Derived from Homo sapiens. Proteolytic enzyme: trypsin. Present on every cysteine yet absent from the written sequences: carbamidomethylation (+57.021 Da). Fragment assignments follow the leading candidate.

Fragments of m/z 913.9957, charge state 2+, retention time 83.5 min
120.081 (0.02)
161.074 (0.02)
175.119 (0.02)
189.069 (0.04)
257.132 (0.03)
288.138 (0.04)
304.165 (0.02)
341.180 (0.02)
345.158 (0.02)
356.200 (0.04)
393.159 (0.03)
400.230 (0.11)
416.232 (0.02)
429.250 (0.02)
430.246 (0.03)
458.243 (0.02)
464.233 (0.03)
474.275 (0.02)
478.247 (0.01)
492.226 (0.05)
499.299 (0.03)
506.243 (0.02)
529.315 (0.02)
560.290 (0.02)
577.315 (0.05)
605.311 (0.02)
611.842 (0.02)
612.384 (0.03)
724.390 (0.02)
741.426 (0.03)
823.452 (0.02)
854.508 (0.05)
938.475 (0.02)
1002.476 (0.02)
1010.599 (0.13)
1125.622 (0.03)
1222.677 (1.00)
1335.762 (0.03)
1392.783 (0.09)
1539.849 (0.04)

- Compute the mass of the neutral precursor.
  M = (m/z − 1.00728) × 2 = 1825.977 Da.

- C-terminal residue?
  Arginine, symbol R.

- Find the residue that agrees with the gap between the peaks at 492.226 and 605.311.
  Observed 113.085, residue mass 113.084, matched to leucine or isoleucine (L/I).

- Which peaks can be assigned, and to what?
  175.119 -> y1, 400.230 -> y3, 499.299 -> y4, 612.384 -> y5, 741.426 -> y6, 854.508 -> y7, 1010.599 -> y9, 1125.622 -> y10, 1222.677 -> y11, 611.842 -> y11++, 1335.762 -> y12, 1392.783 -> y13, 1539.849 -> y14, 189.069 -> b2, 288.138 -> b3, 492.226 -> b5, 605.311 -> b6, 161.074 -> a2, 464.233 -> a5, 577.315 -> a6, 304.165 -> int VFG, 120.081 -> immonium F

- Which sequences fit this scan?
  {"GMVFGIPDGVLELVPQR": 0.99}

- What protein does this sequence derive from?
  Basement membrane-specific heparan sulfate proteoglycan core protein (HSPG2, P98160), residues 486 to 502.

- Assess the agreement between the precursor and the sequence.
  The theoretical value, m/z 913.9953, yields a relative error of +0.4 ppm.

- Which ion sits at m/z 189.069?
  Assignment for m/z 189.069: b2, i.e. the first 2 residues (GM), charge 1+.

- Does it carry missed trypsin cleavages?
  Count: 0.